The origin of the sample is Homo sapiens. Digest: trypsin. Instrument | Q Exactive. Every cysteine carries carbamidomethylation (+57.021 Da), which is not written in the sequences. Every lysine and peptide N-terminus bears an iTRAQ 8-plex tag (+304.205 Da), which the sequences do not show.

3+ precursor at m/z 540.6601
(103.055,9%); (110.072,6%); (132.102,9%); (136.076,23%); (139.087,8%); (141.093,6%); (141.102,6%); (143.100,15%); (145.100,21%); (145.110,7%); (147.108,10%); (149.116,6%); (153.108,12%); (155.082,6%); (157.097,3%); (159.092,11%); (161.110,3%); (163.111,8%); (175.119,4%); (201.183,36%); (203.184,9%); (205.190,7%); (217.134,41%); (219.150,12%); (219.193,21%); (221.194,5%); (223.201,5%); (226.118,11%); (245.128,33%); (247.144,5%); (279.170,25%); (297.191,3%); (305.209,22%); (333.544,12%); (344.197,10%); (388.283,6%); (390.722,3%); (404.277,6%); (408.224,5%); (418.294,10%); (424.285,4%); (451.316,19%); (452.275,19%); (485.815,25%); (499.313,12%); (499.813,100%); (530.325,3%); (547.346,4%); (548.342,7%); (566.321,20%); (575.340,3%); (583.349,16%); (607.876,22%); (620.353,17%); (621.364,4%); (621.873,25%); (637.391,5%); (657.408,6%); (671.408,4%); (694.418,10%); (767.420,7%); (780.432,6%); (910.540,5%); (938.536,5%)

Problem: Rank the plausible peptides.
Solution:
1. FNKPFVFL (99%)

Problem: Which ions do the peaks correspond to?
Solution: 499.813 -> b3^2 | 621.873 -> b5^2 | 279.170 -> y2 | 305.209 -> intact tag | 566.321 -> b2 | 452.275 -> b1 | 344.197 -> int PFV | 132.102 -> y1 | 548.342 -> b4^2 | 424.285 -> a1 | 671.408 -> b6^2

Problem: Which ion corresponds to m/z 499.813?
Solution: m/z 499.813 is identified as b3^2, representing the first 3 residues (FNK), charge 2+.